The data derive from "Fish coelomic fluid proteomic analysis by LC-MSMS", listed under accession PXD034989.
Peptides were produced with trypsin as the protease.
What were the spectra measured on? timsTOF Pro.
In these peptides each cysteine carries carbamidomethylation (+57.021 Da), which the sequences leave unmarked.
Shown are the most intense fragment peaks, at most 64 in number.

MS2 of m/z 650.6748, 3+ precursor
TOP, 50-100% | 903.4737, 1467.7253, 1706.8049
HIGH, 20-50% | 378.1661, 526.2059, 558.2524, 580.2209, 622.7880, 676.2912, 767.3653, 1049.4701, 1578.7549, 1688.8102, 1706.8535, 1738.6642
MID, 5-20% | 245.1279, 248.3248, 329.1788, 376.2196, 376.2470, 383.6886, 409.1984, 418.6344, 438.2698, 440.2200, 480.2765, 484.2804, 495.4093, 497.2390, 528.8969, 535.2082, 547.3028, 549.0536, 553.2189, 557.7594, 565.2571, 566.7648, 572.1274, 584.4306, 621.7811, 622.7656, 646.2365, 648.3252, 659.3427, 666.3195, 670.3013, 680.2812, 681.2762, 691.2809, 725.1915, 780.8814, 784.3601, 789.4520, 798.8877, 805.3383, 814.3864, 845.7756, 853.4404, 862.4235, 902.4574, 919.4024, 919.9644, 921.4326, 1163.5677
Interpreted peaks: 547.3028 y5, 903.4737 y8, 1467.7253 y13, 862.4235 y15++, 902.4574 b16++, 329.1788 y6-H2O++, 648.3252 y11-H2O++, 1578.7549 y14-NH3, 1706.8049 y15-NH3, 526.2059 int(CHID)
Top hit: LIQQGPCHIDLQTALDK
Probability correct: 90%
Chemical formula: C84H140N24O27S | Error: -0.8 ppm | Matched intensity: 31% | Bond coverage: 5 of 16 | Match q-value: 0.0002 | Protein: Insulin-like growth factor-binding protein 1 (LOC113121089, A0A6P6RQ15)